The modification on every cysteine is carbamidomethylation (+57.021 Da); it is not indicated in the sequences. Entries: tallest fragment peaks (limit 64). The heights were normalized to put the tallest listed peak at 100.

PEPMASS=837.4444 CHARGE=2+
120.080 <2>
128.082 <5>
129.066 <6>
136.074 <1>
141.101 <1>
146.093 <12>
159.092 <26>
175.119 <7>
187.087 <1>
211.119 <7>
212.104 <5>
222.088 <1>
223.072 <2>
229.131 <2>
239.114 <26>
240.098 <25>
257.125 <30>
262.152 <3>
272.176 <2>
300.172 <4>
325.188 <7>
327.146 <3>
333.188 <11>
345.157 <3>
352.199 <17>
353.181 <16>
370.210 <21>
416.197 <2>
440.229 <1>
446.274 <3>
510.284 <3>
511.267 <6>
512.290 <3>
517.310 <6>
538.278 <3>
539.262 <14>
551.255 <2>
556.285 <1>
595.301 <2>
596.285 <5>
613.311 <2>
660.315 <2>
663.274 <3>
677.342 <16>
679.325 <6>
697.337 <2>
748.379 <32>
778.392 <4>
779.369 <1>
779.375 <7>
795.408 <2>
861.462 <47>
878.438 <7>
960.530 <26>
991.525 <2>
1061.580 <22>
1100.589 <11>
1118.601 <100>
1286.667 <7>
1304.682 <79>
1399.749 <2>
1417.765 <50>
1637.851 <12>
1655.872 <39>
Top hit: QQLWGTVLACAIASR 99%
Modifications: only the fixed ones
Formula: C73H120N22O21S
Mass error: +1.4 ppm
Cleavages seen: 13 of 14
Taxon: Streptomyces rimosus
Fragment ions:
  159.092 Imm-W
  175.119 y1
  229.131 a2
  239.114 b2-H2O
  240.098 b2-NH3
  257.125 b2
  262.152 y2
  272.176 internal LW-CO
  300.172 internal LW
  327.146 internal WGT-H2O
  333.188 y3
  345.157 internal WGT
  352.199 b3-H2O
  353.181 b3-NH3
  370.210 b3
  416.197 internal LACA
  446.274 y4
  517.310 y5
  538.278 b4-H2O
  539.262 b4-NH3
  556.285 b4
  595.301 b5-H2O
  596.285 b5-NH3
  613.311 b5
  660.315 y6-NH3
  677.342 y6
  697.337 b6-NH3
  748.379 y7
  861.462 y8
  960.530 y9
  1061.580 y10
  1100.589 y11-H2O
  1118.601 y11
  1286.667 y12-H2O
  1304.682 y12
  1399.749 y13-H2O
  1417.765 y13

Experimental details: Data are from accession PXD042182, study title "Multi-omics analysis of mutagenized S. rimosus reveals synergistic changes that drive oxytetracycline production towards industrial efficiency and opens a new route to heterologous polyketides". The sample material stems from Streptomyces rimosus subsp. rimosus. The sample: material: cells. Peptides were produced with trypsin as the protease. What were the spectra measured on? Q Exactive HF. Note that fragments of known charge are reported as if singly charged.